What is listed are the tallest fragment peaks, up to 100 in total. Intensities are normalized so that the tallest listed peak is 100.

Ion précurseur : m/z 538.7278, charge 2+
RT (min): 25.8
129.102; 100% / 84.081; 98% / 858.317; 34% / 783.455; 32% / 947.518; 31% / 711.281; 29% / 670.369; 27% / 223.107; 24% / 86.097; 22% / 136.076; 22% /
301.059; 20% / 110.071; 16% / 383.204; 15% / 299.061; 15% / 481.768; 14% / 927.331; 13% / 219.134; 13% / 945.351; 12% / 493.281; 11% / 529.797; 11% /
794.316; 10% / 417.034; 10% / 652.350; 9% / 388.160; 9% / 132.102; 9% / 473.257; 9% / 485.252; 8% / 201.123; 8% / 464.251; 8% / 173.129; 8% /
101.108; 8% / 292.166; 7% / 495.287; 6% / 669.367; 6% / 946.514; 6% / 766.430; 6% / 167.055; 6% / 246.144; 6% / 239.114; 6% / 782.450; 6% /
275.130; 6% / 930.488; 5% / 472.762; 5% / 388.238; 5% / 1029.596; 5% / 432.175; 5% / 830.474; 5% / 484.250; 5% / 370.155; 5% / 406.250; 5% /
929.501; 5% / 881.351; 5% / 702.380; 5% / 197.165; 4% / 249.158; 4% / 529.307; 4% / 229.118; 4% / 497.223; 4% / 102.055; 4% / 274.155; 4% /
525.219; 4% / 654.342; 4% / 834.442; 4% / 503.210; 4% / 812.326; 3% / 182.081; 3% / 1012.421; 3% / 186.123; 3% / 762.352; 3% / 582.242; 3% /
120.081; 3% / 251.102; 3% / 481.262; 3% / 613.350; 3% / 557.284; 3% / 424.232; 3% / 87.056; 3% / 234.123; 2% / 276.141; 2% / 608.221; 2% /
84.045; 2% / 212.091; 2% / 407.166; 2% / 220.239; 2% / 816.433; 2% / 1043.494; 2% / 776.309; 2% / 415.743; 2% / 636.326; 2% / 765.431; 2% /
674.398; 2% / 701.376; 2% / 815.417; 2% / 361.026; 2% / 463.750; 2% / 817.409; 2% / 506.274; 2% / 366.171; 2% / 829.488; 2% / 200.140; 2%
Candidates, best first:
#1 SYHHGEM[Oxidation]SL (prob. 99%)
Molecular formula: C45H65N13O16S | Precursor mass error: +1.6 ppm | Intensity explained: 28% | Bond coverage: 7 of 8 | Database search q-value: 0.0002 | Source protein: DNA topoisomerase 2-alpha (TOP2A, P11388) | Position in protein: 756-764 | Measured neutral mass: 1075.441 Da | Stretches of unproven order: S1-Y2
Fragment matches: 84.045 imm. E-18, 86.097 imm. L/I, 102.055 imm. E, 110.071 imm. H, 132.102 y1, 136.076 imm. Y, 201.123 y2-18, 219.134 y2, 223.107 a2, 251.102 b2, 366.171 y3, 388.160 b3, 497.223 a4, 525.219 b4, 582.242 b5, 711.281 b6, 762.352 y7-64, 794.316 b7-64, 858.317 b7, 881.351 b8-64, 927.331 b8-18, 945.351 b8
Probably co-isolated: KYLGKTHNL, charge 2, m/z 537.31; its peaks: 246.144 y2, 292.166 b2, 383.204 y3, 484.250 y4, 669.367 y6, 782.450 y7

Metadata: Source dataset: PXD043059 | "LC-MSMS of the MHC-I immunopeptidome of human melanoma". Sample origin: Homo sapiens. The sample: extract: MHC class I immunoprecipitated peptides. Sample preparation did not include digestion with a protease. Data acquired on orbitrap.